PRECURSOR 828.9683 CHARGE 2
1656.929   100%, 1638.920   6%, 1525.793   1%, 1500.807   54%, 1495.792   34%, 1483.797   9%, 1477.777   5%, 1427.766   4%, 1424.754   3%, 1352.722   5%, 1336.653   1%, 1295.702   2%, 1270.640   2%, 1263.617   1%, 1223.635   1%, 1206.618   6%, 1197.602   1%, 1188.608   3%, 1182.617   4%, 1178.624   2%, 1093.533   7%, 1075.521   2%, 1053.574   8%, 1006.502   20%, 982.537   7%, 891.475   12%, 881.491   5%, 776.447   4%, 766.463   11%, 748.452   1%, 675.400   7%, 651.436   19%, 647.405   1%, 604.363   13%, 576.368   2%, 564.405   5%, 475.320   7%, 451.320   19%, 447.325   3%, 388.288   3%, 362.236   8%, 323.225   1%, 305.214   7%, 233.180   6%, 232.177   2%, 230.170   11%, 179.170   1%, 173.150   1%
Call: [TMTpro]-GLEATDDSLK[TMTpro]
ID confidence: 99%
Other candidates: none
Modifications: a TMTpro tag on the N-terminus and a TMTpro tag on K10 | Elemental formula: C59[13C]14H123N13[15N]4O25 | Monoisotopic mass: 1655.9227 Da | Precursor error: -0.4 ppm | Intensity explained: 65%
Fragment assignments:
451.32 y1
564.41 y2
651.44 y3
766.46 y4
881.49 y5
982.54 y6
1053.57 y7
1182.62 y8
1295.70 y9
362.24 b1
475.32 b2
604.36 b3
675.40 b4
776.45 b5
891.48 b6
1006.50 b7
1093.53 b8
1206.62 b9
748.45 y4-H2O
1075.52 b8-H2O
1188.61 b9-H2O
447.33 a2
576.37 a3
647.41 a4
1178.62 a9
1656.93 p
305.21 tag ion

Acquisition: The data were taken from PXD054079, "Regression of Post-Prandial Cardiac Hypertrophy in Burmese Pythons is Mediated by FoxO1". Species: Python bivittatus. Cleavage enzyme: trypsin. Instrument of acquisition: Q Exactive HF-X. Processing: isotope clusters collapsed and converted to charge 1; other peaks left as measured.